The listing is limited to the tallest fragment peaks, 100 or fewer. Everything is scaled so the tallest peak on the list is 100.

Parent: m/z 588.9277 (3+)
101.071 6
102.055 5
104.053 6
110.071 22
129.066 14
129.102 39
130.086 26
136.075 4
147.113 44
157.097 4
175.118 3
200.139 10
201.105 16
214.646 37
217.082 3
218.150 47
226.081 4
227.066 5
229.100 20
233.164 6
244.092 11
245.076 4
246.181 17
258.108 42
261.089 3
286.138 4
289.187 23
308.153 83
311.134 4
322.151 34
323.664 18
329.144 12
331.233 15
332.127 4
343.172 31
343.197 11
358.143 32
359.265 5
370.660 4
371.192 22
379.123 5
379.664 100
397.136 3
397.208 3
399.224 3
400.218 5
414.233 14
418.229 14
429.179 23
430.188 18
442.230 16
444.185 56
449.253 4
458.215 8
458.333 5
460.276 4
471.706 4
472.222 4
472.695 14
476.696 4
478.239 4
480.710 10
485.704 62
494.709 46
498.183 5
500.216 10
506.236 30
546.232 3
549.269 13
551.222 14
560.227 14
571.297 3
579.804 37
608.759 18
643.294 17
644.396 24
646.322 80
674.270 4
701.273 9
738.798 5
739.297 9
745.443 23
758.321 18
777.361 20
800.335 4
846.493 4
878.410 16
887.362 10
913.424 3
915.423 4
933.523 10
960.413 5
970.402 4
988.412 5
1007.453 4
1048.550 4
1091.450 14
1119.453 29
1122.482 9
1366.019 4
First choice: ARDYHDETMPMEAAK
Certainty: very high
Competing matches: none
Molecular formula: C73H113N21O26S2
Calculated mass: 1763.7607 Da
Mass error: +0.3 ppm
Bonds covered: 12 of 14
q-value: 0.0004
Measured neutral mass: 1763.761 Da
Marked peaks: 102.06 imm E; 104.05 imm M; 110.07 imm H; 129.10 y1-H2O; 130.09 y1-NH3; 136.08 imm Y; 147.11 y1; 200.14 y2-H2O; 201.11 y4-NH3++; 217.08 int(DE-CO); 218.15 y2; 227.07 int(DE-H2O); 229.10 int(MP); 245.08 int(DE); 261.09 int(ME); 289.19 y3; 322.15 b5++; 323.66 y6++; 332.13 int(MEA); 343.17 b3; 358.14 int(PME); 370.66 b6-H2O++; 379.66 b6++; 400.22 y4-H2O; 418.23 y4; 429.18 int(PMEA); 444.19 b7++; 478.24 a4; 485.70 b8-H2O++; 494.71 b8++; 500.22 int(PMEAA); 506.24 b4; 549.27 y5; 551.22 b9-H2O++; 560.23 b9++; 608.76 b10++; 643.29 b5; 646.32 y6; 674.27 b11++; 738.80 b12++; 739.30 b12++ 13C; 758.32 b6; 777.36 y7; 878.41 y8; 887.36 b7; 960.41 a8; 970.40 b8-H2O; 988.41 b8; 1007.45 y9; 1091.45 a9; 1119.45 b9; 1122.48 y10

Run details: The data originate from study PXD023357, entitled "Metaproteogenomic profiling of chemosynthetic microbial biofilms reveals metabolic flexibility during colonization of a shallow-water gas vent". Experimental condition: organism: microbial mat metagenome (Epsilon- and Gammaproteobacteria); material: filamentous microbial biofilm; setting: shallow-water marine gas vent, about 3 m depth; extract: total protein, Laemmli buffer and urea, in-gel trypsin digest; method: label-free nanoLC-MS/MS, C18, Q Exactive HF, data-dependent acquisition. Proteins were cut into peptides with trypsin.